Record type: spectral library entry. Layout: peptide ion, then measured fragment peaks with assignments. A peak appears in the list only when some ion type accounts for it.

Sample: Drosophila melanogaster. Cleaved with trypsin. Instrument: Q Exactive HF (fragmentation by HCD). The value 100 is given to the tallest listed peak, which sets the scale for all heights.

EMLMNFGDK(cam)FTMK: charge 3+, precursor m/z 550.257
- 120.081 = 78 imm. F
- 129.102 = 70 y1-H2O
- 130.086 = 62 y1-NH3
- 147.113 = 100 y1
- 233.095 = 51 a2
- 278.155 = 16 y2
- 346.177 = 10 a3
- 356.163 = 21 b3-H2O
- 379.207 = 13 y3
- 442.219 = 10 y7(2+)
- 515.758 = 36 y8(2+)
- 526.272 = 19 y4
- 572.770 = 11 y9(2+)
- 638.292 = 14 y10(2+)
- 638.799 = 18 y10(2+) iso1
- 711.379 = 22 y5
- 826.400 = 11 y6
- 883.431 = 81 y7
- 1013.481 = 12 y8-NH3
- 1030.496 = 19 y8
- 1144.542 = 18 y9
Certainty: fairly high

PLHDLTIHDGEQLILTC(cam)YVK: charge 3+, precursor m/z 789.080
- 183.149 = 78 a2
- 246.181 = 19 y2
- 348.203 = 19 b3
- 366.178 = 12 internal LHD
- 409.243 = 21 y3
- 445.214 = 11 b4-H2O
- 463.227 = 22 b4
- 521.770 = 21 b9(2+)
- 569.277 = 36 y4
- 576.315 = 10 b5
- 614.798 = 21 b11(2+)
- 659.352 = 20 b6-H2O
- 669.824 = 12 b12-H2O(2+)
- 670.324 = 78 y5
- 677.360 = 19 b6
- 678.831 = 86 b12(2+)
- 719.036 = 12 y18(3+)
- 735.370 = 73 b13(2+)
- 772.439 = 11 b7-H2O
- 783.408 = 100 y6
- 791.915 = 22 b14(2+)
- 792.413 = 27 b14(2+) iso1
- 896.494 = 79 y7
- 1009.578 = 57 y8
- 1078.061 = 20 y18(2+)
- 1120.595 = 20 y9-NH3
- 1137.632 = 29 y9
- 1323.692 = 27 y11
- 1438.718 = 33 y12
- 1575.804 = 12 y13
Certainty: high